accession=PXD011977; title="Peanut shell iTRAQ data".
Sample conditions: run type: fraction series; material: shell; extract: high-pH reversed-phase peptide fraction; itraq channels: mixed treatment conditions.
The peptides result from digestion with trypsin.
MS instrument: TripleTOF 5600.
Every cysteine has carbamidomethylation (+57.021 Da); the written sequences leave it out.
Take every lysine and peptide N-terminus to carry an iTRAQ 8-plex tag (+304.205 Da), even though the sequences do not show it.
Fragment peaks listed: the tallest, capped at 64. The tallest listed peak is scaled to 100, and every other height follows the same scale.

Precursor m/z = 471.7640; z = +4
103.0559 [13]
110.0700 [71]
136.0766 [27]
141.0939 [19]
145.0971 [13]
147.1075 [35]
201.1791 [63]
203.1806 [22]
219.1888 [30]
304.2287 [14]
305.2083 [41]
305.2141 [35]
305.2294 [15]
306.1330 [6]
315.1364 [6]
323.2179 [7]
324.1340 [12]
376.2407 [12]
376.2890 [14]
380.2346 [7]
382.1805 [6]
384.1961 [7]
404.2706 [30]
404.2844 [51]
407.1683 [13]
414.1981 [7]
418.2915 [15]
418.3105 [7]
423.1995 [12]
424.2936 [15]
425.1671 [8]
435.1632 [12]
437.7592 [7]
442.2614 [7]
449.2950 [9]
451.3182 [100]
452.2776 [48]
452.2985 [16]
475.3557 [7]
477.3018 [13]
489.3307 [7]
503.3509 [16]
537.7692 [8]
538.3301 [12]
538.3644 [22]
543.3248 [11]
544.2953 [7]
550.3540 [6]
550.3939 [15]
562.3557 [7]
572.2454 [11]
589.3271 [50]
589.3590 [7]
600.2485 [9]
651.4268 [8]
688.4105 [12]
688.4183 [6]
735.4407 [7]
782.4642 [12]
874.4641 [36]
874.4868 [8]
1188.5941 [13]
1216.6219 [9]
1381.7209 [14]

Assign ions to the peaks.
451.32 is y1 +K | 651.43 is y3 +LS | 782.46 is y4 +M | 1381.72 is y9 | 404.28 is b1 +V | 503.35 is b2 +V | 544.30 is y7-H2O 2+ | 1216.62 is y8-H2O | 376.29 is a1 | 475.36 is a2 | 110.07 is H immonium | 305.21 is intact tag

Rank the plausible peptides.
VVFEEGHMLSK
ID confidence: highly likely

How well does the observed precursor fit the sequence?
Referenced to the computed m/z of 471.7682, the error is -8.9 ppm.

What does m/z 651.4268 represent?
The peak at m/z 651.4268 is y3: the last 3 residues (LSK), charge 1+.